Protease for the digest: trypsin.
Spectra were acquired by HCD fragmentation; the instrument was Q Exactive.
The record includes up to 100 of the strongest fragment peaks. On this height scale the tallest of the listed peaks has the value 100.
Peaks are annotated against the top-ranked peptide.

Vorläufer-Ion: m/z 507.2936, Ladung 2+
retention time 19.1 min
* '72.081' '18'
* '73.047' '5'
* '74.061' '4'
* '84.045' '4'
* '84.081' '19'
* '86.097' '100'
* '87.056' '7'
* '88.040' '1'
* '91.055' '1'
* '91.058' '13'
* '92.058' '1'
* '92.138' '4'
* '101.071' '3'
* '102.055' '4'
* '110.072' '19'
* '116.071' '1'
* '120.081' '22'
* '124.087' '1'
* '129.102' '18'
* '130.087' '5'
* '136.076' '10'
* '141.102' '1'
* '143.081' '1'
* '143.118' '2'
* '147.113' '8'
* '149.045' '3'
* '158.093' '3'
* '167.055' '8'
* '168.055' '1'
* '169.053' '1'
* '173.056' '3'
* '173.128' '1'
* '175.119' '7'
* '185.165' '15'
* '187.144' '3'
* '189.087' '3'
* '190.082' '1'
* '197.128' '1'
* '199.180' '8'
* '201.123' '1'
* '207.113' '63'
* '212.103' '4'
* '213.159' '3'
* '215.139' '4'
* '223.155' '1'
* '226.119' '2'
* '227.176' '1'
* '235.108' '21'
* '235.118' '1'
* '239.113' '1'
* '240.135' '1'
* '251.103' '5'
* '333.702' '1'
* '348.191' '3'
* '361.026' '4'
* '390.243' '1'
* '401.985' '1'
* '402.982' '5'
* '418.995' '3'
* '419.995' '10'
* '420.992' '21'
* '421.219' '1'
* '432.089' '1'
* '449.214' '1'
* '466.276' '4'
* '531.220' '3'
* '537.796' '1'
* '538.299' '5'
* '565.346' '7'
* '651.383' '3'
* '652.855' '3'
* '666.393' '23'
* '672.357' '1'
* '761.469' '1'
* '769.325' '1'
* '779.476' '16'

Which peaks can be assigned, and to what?
| m/z | ion |
|---|---|
| 72.081 | imm(V) |
| 74.061 | imm(T) |
| 84.081 | imm(K-NH3) |
| 86.097 | imm(L/I) |
| 120.081 | imm(F) |
| 129.102 | y1-H2O |
| 130.087 | y1-NH3 |
| 136.076 | imm(Y) |
| 147.113 | y1 |
| 173.128 | internal TV-CO |
| 187.144 | internal LT-CO |
| 197.128 | internal LT-H2O |
| 201.123 | internal TV |
| 207.113 | a2 |
| 215.139 | internal LT |
| 235.108 | b2 |
| 333.702 | y5++ |
| 348.191 | b3 |
| 390.243 | y6++ |
| 466.276 | y3 |
| 565.346 | y4 |
| 666.393 | y5 |
| 761.469 | y6-H2O |
| 779.476 | y6 |

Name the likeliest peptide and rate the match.
SFLTVYRK
ID confidence: 0.98

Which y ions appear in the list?
y1, y3, y4, y5 and y6.

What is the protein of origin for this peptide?
Penicillinase repressor (blaI, C7G783), residues 57 to 64.